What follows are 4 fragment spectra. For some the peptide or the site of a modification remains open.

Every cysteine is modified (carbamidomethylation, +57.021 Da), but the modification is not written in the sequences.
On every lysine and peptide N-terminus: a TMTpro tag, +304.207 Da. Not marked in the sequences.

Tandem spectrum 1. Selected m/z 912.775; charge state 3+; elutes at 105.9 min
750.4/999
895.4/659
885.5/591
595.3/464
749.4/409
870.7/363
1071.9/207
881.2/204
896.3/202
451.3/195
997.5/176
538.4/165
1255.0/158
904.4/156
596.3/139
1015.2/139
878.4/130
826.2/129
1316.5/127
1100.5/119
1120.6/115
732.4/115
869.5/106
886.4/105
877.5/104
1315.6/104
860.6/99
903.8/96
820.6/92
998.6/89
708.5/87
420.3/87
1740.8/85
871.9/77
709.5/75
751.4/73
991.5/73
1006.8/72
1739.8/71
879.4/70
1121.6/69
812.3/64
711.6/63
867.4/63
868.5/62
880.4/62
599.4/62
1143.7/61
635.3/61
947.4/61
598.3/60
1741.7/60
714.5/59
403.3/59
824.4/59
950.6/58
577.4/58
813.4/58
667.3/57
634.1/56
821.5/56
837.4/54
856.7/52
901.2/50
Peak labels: 451.3: y(1), 538.4: y(2), 595.3: y(3), 708.5: y(4), 837.4: y(5), 997.5: y(6), 711.6: y(10)++, 826.2: y(12)++, 1315.6: b(9), 1739.8: b(13), 870.7: b(13)++, 950.6: b(14)++, 1015.2: b(15)++, 1071.9: b(16)++, 1143.7: b(18)++, 577.4: y(3)-H2O, 749.4: b(4)-H2O, 750.4: b(4)-NH3, 820.6: b(12)++ or y(5)-NH3, 596.3: y(3) 13C, 751.4: b(4)-NH3 13C, 998.6: y(6) 13C, 1740.8: b(13) 13C
Sequence: STNCFGDNDPIDVCEIGSK (prob. 0.90)
Protein: Inorganic pyrophosphatase 2, mitochondrial (PPA2, Q9H2U2)
Protein positions: 158-176

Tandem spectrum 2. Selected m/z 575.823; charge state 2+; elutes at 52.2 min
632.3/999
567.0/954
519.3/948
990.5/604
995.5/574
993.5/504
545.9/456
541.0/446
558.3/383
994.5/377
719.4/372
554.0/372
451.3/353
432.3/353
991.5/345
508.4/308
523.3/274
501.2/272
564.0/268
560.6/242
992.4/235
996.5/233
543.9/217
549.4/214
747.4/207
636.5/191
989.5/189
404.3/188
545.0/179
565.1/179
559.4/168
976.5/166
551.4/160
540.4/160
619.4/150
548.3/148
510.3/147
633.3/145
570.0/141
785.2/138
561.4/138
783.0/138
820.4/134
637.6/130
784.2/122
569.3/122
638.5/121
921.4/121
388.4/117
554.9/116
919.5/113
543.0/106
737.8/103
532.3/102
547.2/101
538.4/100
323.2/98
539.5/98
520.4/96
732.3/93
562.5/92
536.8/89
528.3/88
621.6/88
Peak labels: 432.3: y(4), 632.3: y(6), 747.4: y(7), 404.3: b(1), 519.3: b(2), 719.4: b(4), 820.4: b(5), 919.5: b(6), 976.5: b(7), 501.2: b(2)-H2O, 567.0: prec-H2O++, 520.4: b(2) 13C, 633.3: y(6) 13C
Sequence: VDAETVGR (prob. 0.95)
Protein: Uridine 5'-monophosphate synthase (UMPS, P11172)
Protein positions: 189-196

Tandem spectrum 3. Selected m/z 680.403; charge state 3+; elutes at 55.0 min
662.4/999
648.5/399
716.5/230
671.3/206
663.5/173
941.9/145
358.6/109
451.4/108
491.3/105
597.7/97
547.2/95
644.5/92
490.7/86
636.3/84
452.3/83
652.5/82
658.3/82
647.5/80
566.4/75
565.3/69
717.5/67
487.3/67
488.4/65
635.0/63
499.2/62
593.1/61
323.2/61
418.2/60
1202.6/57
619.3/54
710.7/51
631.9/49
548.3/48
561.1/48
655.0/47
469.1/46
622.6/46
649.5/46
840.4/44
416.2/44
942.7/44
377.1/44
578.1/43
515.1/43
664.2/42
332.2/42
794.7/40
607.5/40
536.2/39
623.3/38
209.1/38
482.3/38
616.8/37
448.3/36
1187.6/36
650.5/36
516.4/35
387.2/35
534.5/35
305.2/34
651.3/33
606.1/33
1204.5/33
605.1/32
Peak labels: 451.4: y(1), 619.3: y(3), 716.5: y(4), 358.6: y(4)++, 597.7: b(5)++, 662.4: b(6)++, 717.5: y(4) 13C
Sequence: EKAQEEPPAK (prob. 0.55)

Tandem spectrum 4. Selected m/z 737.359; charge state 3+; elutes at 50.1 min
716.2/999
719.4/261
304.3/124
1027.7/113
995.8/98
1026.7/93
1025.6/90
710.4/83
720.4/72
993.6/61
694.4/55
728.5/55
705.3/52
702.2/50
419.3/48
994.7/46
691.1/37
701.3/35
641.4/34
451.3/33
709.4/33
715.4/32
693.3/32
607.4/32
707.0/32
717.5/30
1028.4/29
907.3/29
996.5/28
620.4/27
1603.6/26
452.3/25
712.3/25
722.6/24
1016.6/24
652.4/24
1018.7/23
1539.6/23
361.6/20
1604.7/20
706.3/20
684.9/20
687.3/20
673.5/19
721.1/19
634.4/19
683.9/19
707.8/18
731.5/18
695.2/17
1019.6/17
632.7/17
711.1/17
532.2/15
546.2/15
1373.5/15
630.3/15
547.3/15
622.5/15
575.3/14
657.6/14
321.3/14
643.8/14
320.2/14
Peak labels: 607.4: y(2), 304.3: y(2)++, 722.6: y(3), 652.4: y(8)++, 907.3: b(6), 1373.5: b(10), 1603.6: b(12), 1018.7: b(13)++, 705.3: y(3)-NH3, 706.3: y(3)-NH3 13C, 1604.7: b(12) 13C
Sequence: NSQGSEM[Oxidation]FGDDDKR (prob. 0.70)

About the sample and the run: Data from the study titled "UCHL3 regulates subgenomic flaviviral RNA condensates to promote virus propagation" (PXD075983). Sample source (organism): Homo sapiens. The study asks which host proteins associate with Zika virus subgenomic flaviviral RNA (sfRNA) during infection. HEK293 cells expressing a BoxB-tagged sfRNA or a control RNA motif together with the BASU biotin ligase were infected with Zika virus or mock-infected, and biotinylated proteins were captured on streptavidin and quantified by isobaric-labelled LC-MS/MS. Sample conditions: strain: HEK293; material: streptavidin pulldown of cell lysate; extract: biotinylated proteins (BASU proximity labelling, streptavidin enrichment); mixed conditions: ZIKV sfRNA-BoxB or control RNA motif, Zika virus or mock infection. Proteins were cut into peptides with trypsin. Measured on Q Exactive HF (CID). Expect fragment mass errors of up to 0.5 m/z.